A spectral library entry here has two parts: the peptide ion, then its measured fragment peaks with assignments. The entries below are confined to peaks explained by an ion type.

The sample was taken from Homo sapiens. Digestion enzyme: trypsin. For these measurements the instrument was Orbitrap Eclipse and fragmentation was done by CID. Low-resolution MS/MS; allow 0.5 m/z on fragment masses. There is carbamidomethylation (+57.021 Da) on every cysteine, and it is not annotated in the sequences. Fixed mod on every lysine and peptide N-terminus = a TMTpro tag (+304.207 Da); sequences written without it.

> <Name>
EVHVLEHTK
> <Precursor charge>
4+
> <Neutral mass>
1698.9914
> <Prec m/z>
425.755
#mz,height,label
584.4,0.07,y7²⁺
575.0,0.35,b7²⁺
552.3,0.21,y2
533.3,0.39,b2
516.0,0.88,y6²⁺
506.7,1.00,b6²⁺
466.3,0.29,y5²⁺
457.4,0.47,y5-H2O²⁺
451.3,0.27,y1
435.3,0.10,b1 isotope
434.3,0.77,b1
410.0,0.11,y4²⁺
385.2,0.27,b4²⁺
383.9,0.73,b7³⁺
335.6,0.68,b3²⁺
276.7,0.20,y2²⁺
Assignment confidence: firm